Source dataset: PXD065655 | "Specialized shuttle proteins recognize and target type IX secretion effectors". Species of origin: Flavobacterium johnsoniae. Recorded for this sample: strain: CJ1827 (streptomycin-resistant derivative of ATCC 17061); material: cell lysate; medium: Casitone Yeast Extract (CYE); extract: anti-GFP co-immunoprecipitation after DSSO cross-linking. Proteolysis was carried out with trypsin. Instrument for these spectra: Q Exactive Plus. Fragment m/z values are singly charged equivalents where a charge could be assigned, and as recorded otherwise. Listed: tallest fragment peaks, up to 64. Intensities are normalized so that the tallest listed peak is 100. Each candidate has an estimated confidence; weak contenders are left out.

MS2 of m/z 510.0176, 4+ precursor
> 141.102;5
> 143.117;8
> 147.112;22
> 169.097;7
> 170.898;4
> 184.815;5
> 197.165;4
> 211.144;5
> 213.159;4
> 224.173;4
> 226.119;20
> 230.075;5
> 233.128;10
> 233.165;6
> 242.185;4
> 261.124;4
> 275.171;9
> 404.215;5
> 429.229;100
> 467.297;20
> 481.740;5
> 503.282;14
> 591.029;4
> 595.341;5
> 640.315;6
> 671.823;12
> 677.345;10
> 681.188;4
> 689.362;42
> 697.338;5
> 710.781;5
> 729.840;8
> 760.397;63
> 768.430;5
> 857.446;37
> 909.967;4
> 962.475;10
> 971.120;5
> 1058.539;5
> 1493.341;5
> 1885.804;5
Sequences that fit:
1) GIEQNIKYAYPAWVEGAK, probability 90%
Modified residues: none
Formula: C95H141N23O27
Monoisotopic mass: 2036.0367 Da
Bonds covered: 7 of 17
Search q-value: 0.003
Precursor neutral mass: 2036.041 Da
Specificity: one end was not made by the enzyme
Residues whose order the peaks leave open: G1-Y10, G16-A17
Annotated peaks: 147.112 y1, 275.171 y3, 404.215 y4, 503.282 y5, 689.362 y6, 760.397 y7, 857.446 y8, 429.229 y8++, 143.117 a2, 141.102 internal PA-CO, 169.097 internal PA, 233.128 internal YP-CO, 242.185 internal IK, 261.124 internal YP